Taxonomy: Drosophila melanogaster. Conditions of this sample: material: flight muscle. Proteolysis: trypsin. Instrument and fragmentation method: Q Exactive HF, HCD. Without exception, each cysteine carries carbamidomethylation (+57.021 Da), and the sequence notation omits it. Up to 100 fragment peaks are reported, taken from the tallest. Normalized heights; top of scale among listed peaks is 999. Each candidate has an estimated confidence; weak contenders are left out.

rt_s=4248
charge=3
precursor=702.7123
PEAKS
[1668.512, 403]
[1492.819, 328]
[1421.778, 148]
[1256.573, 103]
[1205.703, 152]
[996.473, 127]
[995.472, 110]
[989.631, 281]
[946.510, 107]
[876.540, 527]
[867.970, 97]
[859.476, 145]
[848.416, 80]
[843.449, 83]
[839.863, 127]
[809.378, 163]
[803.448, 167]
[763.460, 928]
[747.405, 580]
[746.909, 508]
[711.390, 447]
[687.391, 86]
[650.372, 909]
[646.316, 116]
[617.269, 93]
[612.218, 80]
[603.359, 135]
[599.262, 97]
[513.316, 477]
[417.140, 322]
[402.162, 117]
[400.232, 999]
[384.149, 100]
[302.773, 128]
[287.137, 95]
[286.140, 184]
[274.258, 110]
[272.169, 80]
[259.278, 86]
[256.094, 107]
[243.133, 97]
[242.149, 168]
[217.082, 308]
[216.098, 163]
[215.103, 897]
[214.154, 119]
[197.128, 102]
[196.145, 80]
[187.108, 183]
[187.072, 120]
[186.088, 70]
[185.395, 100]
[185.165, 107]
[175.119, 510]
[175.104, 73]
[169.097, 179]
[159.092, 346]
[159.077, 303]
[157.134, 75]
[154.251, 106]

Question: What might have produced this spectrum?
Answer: VDASQIASESELILHLPQR (confident, 99%)

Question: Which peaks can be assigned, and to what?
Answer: 400.232 is y3, 763.460 is y6, 650.372 is y5, 215.103 is b2, 747.405 is y13²⁺+i, 876.540 is y7, 175.119 is y1, 746.909 is y13²⁺, 513.316 is y4, 711.390 is y12²⁺, 1492.819 is y13, 217.082 is internal SE, 159.077 is internal AS, 989.631 is y8, 286.140 is b3, 187.108 is a2, 242.149 is internal QI, 803.448 is y14²⁺, 216.098 is internal SQ, 1205.703 is y10, 1421.778 is y12, 603.359 is y10²⁺, 187.072 is internal DA, 214.154 is internal QI-CO, 402.162 is internal DASQ, 946.510 is y17²⁺, 243.133 is internal EL, 287.137 is internal ASQ

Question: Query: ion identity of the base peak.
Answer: The ion y3 gives the peak at m/z 400.232; it corresponds to the last 3 residues (PQR), charge 1+.